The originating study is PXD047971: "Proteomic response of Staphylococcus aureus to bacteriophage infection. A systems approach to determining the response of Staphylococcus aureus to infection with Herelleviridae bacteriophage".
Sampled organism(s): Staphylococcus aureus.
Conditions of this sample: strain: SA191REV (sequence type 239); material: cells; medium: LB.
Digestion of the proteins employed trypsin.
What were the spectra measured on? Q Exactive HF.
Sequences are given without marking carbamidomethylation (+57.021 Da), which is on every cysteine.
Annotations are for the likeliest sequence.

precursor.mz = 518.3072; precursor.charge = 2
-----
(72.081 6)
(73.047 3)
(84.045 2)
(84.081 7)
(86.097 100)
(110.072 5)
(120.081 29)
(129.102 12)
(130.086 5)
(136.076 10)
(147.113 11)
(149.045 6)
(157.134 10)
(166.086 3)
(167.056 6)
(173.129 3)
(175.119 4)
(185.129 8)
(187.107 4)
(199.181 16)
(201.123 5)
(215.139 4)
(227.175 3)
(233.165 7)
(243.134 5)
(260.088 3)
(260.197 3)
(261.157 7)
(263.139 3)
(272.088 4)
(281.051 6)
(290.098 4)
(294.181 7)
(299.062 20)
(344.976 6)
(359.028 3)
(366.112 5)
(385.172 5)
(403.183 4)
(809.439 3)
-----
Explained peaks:
84.081 Imm-K-17
86.097 Imm-L/I
120.081 Imm-F
129.102 y(1)-18
130.086 y(1)-17
147.113 y(1)
173.129 internal IS-28
199.181 a(2)
201.123 internal IS
227.175 b(2)
272.088 internal SDS-18
290.098 internal SDS
294.181 y(2)
403.183 internal ISDS
809.439 y(7)
Ranking:
1) IISDSLLFK (prob. 0.35)